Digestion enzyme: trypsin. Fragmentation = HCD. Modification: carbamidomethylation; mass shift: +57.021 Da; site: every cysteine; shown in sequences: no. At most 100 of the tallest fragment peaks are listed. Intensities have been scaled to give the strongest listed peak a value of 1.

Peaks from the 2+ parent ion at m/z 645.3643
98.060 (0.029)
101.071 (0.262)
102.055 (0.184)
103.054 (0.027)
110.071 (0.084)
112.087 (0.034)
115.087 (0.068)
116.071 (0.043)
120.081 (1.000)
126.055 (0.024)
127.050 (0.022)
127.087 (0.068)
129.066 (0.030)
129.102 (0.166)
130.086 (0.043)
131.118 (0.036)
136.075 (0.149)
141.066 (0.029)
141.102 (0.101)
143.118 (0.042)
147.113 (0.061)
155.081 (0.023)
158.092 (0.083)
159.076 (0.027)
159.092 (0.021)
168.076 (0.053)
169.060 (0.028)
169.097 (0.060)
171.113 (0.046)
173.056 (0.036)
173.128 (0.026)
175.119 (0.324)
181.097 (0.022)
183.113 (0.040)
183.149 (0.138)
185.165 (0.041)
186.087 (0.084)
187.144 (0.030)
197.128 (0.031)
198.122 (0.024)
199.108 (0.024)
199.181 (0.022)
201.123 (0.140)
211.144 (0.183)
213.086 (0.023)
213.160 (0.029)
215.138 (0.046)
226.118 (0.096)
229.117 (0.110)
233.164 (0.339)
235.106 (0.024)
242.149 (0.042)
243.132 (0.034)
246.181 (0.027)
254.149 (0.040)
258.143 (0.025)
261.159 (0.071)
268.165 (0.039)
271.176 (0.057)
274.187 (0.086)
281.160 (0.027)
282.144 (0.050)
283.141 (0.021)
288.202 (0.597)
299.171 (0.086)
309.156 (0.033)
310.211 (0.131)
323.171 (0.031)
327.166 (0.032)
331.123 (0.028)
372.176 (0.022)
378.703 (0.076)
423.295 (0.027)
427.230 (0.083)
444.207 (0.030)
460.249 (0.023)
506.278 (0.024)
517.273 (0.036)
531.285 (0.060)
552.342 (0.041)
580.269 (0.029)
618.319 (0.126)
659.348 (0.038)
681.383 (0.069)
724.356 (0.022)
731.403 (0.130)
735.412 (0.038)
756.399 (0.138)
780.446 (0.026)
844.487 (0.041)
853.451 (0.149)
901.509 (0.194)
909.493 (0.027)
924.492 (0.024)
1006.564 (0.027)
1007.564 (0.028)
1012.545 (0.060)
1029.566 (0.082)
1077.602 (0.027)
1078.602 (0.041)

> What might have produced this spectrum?
1. FLQGLLTNDIR (secure, 99%)

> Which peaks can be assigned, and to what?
{"101.07": "Imm-Q", "112.09": "Imm-R-17", "120.08": "Imm-F", "143.12": "internal-GL-28", "158.09": "y1-17", "171.11": "internal-GL", "175.12": "y1", "186.09": "internal-QG", "187.14": "internal-LT-28", "197.13": "internal-LT-18", "201.12": "internal-DI-28", "215.14": "internal-LT", "229.12": "internal-DI", "233.16": "a2", "242.15": "internal-LQ", "261.16": "b2", "271.18": "y2-17", "288.20": "y2", "299.17": "internal-LQG", "331.12": "internal-TND", "444.21": "internal-LTND", "506.28": "y9-18^2+", "517.27": "y4", "618.32": "y5", "731.40": "y6", "844.49": "y7", "901.51": "y8", "1012.55": "y9-17", "1029.57": "y9"}

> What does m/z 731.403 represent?
m/z 731.403 is assigned as y6, that is, the last 6 residues (LTNDIR), charge 1+.